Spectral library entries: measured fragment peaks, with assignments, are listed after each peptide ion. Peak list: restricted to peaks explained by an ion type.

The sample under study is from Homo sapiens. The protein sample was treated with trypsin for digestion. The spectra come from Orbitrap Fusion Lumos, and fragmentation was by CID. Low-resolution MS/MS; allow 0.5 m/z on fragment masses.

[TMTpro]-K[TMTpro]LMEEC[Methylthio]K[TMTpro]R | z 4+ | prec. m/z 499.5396
369.37 11 b1^2
378.80 49 y3^2
425.99 18 b2^2
443.36 100 y4^2
491.49 15 b3^2
555.73 74 b4^2
607.53 31 y2
620.31 36 b5^2
Reliability: 0.99